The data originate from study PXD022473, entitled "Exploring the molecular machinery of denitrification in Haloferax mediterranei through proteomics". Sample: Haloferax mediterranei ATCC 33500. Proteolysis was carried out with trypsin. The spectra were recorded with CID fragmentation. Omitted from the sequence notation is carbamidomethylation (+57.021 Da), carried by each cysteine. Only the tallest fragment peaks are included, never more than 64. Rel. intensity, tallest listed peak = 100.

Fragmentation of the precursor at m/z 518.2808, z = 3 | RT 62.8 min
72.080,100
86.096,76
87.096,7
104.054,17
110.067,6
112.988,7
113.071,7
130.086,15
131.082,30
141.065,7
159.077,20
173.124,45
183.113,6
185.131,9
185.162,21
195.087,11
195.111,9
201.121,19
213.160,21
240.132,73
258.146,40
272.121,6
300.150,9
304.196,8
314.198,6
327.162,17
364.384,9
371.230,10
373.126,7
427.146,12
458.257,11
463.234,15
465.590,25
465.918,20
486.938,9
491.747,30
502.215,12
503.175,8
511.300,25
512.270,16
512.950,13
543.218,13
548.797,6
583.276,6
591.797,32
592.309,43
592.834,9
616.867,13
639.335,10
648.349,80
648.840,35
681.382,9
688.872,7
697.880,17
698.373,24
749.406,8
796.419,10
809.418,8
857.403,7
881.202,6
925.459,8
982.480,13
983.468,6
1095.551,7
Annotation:
| m/z | ion |
|---|---|
| 72.08 | immonium V |
| 648.35 | y13^2+ |
| 86.10 | immonium L/I |
| 240.13 | b3-H2O |
| 258.15 | b3 |
| 591.80 | y12^2+ |
| 491.75 | y10^2+ |
| 131.08 | a2 |
| 511.30 | y5 |
| 465.59 | y14^3+ |
| 213.16 | VI internal |
| 185.16 | VI-CO internal |
| 159.08 | b2 |
| 201.12 | TV internal |
| 697.88 | y14^2+ |
| 512.27 | p-H2O^3+ |
| 130.09 | y1-NH3 |
| 463.23 | y9^2+ |
| 982.48 | y10 |
| 195.09 | HG internal |
| 458.26 | b5 |
| 371.23 | b4 |
| 639.34 | y13-H2O^2+ |
| 796.42 | y8 |
| 925.46 | y9 |
| 141.07 | b2-H2O |
| 1095.55 | b12-H2O |
| 688.87 | y14-H2O^2+ |
| 183.11 | TV-H2O internal |
Candidate: GTVISIGEDAVAHGVK
ID confidence: 99%
Matched intensity: 64%; Bond coverage: 8 of 15; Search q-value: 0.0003; Measured neutral mass: 1551.821 Da; Order not shown by the fragments: G1-T2, D9-V11, A12-K16